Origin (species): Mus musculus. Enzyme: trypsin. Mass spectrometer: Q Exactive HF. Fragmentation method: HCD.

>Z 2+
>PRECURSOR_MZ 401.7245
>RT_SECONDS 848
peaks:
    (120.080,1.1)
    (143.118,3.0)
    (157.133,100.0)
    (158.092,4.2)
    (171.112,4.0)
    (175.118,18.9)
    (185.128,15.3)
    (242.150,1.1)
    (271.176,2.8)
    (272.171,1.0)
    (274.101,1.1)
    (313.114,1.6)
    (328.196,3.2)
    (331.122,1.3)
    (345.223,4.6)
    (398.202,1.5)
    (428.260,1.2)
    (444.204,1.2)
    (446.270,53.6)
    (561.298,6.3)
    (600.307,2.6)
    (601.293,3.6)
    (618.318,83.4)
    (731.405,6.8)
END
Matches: {"ALGDTGLR": "confident, 99%"}
Mods: none
Chemical formula: C33H59N11O12
Calculated monoisotopic mass: 801.4345 Da
Error: -0.0 ppm
Explained intensity: 98%
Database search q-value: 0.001
From protein: NACHT, LRR and PYD domains-containing protein 3 (Nlrp3, Q8R4B8)
Protein's organism: Mus musculus
Peptide ends: one end was not made by the enzyme
Order taken from the database: G6-L7
Peak assignments: y1 = 175.118 | y3 = 345.223 | y4 = 446.270 | y5 = 561.298 | y6 = 618.318 | y7 = 731.405 | b2 = 185.128 | b3 = 242.150 | y1-NH3 = 158.092 | y2-NH3 = 271.176 | y3-NH3 = 328.196 | y4-H2O = 428.260 | y6-H2O = 600.307 | y6-NH3 = 601.293 | a2 = 157.133 | int. LG-CO = 143.118 | int. LG = 171.112 | int. GDT = 274.101 | int. GDTG = 331.122